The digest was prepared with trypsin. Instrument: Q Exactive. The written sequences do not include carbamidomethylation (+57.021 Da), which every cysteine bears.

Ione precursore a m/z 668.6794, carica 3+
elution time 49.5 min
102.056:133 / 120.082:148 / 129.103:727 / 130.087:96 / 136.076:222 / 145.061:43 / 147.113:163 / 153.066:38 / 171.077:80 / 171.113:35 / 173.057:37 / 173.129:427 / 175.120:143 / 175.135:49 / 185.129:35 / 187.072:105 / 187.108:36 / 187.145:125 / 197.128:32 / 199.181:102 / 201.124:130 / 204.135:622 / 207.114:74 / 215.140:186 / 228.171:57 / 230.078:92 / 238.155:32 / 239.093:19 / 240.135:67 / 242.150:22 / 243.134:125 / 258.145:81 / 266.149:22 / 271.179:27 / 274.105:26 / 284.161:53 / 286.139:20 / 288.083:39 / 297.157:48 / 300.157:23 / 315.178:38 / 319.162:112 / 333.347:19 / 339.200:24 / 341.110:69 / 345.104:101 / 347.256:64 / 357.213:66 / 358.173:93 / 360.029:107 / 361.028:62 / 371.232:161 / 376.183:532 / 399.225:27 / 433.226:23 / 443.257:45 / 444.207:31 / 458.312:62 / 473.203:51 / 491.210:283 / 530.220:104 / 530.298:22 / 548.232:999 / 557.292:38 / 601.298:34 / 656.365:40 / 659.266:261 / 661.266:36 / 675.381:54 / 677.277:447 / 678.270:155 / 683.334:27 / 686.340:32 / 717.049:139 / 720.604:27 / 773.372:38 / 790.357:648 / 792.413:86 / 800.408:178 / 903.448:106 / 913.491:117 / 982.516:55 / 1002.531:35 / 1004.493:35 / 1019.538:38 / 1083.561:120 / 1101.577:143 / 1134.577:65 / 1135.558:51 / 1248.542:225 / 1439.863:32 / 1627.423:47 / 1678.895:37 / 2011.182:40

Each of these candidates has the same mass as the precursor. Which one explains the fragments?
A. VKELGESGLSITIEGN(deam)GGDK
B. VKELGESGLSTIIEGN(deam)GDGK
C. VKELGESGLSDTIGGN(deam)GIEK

The answer is VKELGESGLSTIIEGN(deam)GDGK, option B. Matched b and y fragment ions: 13 for A, 16 for B and 7 for C.

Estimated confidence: 99%
Annotated peaks:
147.113: y(1)+
204.135: y(2)+
319.162: y(3)+
376.183: y(4)+
491.210: y(5)+
548.232: y(6)+
677.277: y(7)+
790.357: y(8)+
903.448: y(9)+
1004.493: y(10)+
228.171: b(2)+
357.213: b(3)+
656.365: b(6)+
800.408: b(8)+
913.491: b(9)+
1101.577: b(11)+
129.103: y(1)-H2O+
130.087: y(1)-NH3+
187.108: y(2)-NH3+
358.173: y(4)-H2O+
473.203: y(5)-H2O+
530.220: y(6)-H2O+
659.266: y(7)-H2O+
339.200: b(3)-H2O+
982.516: b(10)-H2O+
1083.561: b(11)-H2O+
145.061: internal SG
171.113: internal LG
173.057: internal GN(deam)
173.129: internal LS-CO
187.072: internal GE
187.145: internal TI-CO
197.128: internal TI-H2O
201.124: internal LS
215.140: internal TI
230.078: internal GN(deam)G
240.135: internal KE-H2O
243.134: internal EL
258.145: internal KE
274.105: internal GES
288.083: internal N(deam)GD
300.157: internal ELG
345.104: internal GN(deam)GD
371.232: internal KEL
102.056: imm. E